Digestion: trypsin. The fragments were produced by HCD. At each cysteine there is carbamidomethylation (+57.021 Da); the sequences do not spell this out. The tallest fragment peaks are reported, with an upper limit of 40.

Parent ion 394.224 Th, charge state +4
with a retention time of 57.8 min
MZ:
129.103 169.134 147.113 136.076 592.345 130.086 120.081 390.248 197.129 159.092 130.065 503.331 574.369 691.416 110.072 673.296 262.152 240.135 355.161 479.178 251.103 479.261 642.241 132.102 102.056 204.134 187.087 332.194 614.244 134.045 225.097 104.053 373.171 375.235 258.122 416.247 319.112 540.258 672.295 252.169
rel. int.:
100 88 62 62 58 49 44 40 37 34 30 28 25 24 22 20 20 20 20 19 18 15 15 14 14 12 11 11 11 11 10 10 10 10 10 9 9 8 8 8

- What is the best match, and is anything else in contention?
  EKDEKIAWALSRK (confidence 0.99)

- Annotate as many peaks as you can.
  y1 +K 147.11 | y3 +SR 390.25 | y4 +L 503.33 | y4 2+ 252.17 | y5 +A 574.37 | y7 2+ +AW 416.25 | b3 +EKD 373.17 | b3 2+ 187.09 | y1-H2O 129.10 | y1-NH3 130.09 | y10-H2O 2+ 592.35 | b2-H2O 240.14 | b3-H2O 355.16 | a1 102.06 | imm W 159.09

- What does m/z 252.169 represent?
  That peak, m/z 252.169, is y4 2+: the last 4 residues (LSRK), charge 2+.

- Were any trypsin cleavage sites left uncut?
  No cut occurred after K2, K5 and R12, so the count is 3.

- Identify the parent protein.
  Lactoylglutathione lyase (GLO1, Q04760), residues 84 to 96.